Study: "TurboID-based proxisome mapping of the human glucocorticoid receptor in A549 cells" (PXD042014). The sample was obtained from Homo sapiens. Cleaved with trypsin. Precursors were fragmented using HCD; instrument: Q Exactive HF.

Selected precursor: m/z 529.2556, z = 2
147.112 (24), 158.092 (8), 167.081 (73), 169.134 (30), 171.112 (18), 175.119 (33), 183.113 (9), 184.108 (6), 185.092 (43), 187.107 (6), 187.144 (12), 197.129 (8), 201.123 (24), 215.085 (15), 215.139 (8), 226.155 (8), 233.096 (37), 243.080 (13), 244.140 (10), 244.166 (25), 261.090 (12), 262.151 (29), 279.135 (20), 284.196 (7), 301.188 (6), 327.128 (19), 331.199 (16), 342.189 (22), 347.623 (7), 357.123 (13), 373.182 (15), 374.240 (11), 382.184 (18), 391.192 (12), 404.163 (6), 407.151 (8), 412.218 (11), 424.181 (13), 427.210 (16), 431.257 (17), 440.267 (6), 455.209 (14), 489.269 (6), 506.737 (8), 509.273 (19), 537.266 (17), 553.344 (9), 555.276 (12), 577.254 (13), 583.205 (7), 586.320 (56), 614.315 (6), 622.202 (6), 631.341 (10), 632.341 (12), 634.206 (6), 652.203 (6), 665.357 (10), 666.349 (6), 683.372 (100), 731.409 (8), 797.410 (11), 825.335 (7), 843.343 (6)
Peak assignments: y1 at 147.112 | y3 at 374.240 | y4 at 489.269 | y5 at 586.320 | y6 at 683.372 | y6++ at 342.189 | y7 at 797.410 | b2 at 261.090 | y6-H2O at 665.357 | y6-NH3 at 666.349 | b2-H2O at 243.080 | b3-H2O at 357.123 | a2 at 233.096 | internal PDN at 327.128 | internal NPPD at 424.181 | internal PPDNI at 537.266
Peptide candidates:
1. EMNPPDNIK (prob. 0.99)
PTMs: none
Chemical formula: C44H72N12O16S
Calculated mass: 1056.4910 Da
Intensity explained: 35%
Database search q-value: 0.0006
Source protein: Interleukin-18 (IL18, Q14116)
Residues: 121-129
Order not shown by the fragments: E1-M2, N7-I8